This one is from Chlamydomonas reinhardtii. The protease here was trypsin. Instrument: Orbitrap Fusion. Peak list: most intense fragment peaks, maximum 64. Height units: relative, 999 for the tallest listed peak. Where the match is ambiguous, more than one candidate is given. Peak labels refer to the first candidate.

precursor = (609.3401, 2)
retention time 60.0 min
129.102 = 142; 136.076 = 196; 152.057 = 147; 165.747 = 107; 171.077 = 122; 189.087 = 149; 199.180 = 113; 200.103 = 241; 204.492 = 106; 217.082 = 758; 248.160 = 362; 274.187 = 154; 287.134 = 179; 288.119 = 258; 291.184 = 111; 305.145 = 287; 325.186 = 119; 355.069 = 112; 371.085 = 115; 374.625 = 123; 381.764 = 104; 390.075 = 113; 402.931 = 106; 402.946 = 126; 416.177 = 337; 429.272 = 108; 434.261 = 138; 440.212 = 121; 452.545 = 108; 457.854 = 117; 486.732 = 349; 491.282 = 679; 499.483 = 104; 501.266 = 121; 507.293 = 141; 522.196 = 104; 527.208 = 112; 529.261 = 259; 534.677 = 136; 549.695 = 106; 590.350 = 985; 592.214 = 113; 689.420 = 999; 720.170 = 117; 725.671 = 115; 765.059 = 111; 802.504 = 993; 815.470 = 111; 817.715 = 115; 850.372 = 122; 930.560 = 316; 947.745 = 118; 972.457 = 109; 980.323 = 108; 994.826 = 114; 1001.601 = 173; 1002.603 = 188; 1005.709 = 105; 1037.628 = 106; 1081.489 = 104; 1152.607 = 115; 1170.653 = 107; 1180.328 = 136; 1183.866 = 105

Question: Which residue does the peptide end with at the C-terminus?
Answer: K, that is, lysine.

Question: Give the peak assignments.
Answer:
248.160: y2+
434.261: y4+
491.282: y5+
590.350: y6+
689.420: y7+
802.504: y8+
930.560: y9+
1001.601: y10+
217.082: b2+
288.119: b3+
416.177: b4+
529.261: b5+
129.102: y1-H2O+
189.087: a2+
501.266: a5+
200.103: int. AQ
1002.603: y10+ iso1

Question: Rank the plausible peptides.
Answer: TDAQLVVGSVTK (very strong, 99%)

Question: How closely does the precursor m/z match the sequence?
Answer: The error is -0.5 ppm relative to the theoretical m/z of 609.3404.

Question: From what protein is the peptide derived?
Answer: Uncharacterized protein (CHLRE_06g255400v5, A0A2K3DMA3), residues 34 to 45.